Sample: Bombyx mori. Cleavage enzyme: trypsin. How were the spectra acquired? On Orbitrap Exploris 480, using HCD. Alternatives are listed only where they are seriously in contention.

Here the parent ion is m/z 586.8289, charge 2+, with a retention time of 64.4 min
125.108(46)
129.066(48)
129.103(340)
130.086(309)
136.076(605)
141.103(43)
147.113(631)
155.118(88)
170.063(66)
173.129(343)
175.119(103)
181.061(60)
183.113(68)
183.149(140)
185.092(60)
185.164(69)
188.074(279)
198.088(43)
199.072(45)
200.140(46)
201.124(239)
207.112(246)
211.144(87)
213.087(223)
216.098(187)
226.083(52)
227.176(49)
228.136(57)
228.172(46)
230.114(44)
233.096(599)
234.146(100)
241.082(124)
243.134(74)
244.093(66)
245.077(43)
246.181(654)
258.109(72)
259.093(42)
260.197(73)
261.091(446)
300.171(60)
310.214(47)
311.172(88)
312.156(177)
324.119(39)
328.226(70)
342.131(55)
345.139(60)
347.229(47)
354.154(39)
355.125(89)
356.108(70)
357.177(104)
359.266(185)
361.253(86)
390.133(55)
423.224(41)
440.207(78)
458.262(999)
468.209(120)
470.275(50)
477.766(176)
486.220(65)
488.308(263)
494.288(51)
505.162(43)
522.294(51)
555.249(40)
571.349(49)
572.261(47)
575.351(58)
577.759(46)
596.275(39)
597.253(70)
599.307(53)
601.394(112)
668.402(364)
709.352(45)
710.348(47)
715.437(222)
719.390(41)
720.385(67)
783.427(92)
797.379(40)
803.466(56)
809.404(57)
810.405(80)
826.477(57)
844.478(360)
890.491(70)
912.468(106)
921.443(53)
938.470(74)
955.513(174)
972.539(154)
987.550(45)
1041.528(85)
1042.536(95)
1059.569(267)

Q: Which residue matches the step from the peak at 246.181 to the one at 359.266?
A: The spacing comes out at 113.085. That corresponds to leucine or isoleucine (L/I), residue mass 113.084.

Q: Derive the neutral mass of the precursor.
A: It is 1171.643 Da, since (m/z − 1.00728) × 2 gives that value.

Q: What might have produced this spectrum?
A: LSQENIELVK
ID confidence: secure

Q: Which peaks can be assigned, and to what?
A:
- y1-H2O, 129.103
- y1-NH3, 130.086
- y1, 147.113
- a2, 173.129
- b2-H2O, 183.113
- b2, 201.124
- y2-H2O, 228.172
- y2, 246.181
- b3-H2O, 311.172
- b3-NH3, 312.156
- int(SQE), 345.139
- int(ENI), 357.177
- y3, 359.266
- y8-H2O^2, 477.766
- int(ENIE), 486.220
- y4, 488.308
- y5, 601.394
- y6, 715.437
- y7, 844.478
- y8-NH3, 955.513
- y8, 972.539
- y9-NH3, 1042.536
- y9, 1059.569